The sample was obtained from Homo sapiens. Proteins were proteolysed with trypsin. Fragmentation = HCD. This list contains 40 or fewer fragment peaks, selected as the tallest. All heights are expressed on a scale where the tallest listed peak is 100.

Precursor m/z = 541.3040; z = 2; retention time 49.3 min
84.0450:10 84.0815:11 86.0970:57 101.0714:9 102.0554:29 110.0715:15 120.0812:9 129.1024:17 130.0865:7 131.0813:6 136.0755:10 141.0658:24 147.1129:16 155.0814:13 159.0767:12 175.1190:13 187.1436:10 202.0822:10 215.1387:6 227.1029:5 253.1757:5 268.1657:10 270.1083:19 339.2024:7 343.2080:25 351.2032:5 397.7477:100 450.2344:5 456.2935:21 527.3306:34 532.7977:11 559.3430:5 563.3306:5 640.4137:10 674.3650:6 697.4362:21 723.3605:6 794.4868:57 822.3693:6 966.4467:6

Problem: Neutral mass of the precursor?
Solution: 1080.593 Da, from (m/z − 1.00728) × 2.

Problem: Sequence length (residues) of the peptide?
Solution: The peptide has 11 residues.

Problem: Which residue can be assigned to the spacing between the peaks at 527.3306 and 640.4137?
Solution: Peak-to-peak difference 113.0831; matches leucine or isoleucine (L/I), residue mass 113.0841.

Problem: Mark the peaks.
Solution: 175.1190 = y1 +R; 343.2080 = y3 +PA; 456.2935 = y4 +L; 527.3306 = y5 +A; 640.4137 = y6 +L; 697.4362 = y7 +G; 794.4868 = y8 +P; 397.7477 = y8++; 159.0767 = b2 +GT; 141.0658 = b2-H2O; 270.1083 = b3-H2O; 131.0813 = a2; 155.0814 = internal PG; 227.1029 = internal EP; 268.1657 = internal PGL; 339.2024 = internal PGLA; 84.0450 = immonium E-H2O; 86.0970 = immonium L/I; 102.0554 = immonium E

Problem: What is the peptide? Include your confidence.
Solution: GTEPGLALPAR
Assignment confidence: very high, 99%

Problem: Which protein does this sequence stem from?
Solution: Axin-2 (AXIN2, Q9Y2T1), residues 585 to 595.

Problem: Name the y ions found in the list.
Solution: y1, y3, y4, y5, y6, y7 and y8.

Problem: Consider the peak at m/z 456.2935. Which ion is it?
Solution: The annotation at m/z 456.2935 is y4, which stands for the last 4 residues (LPAR), charge 1+.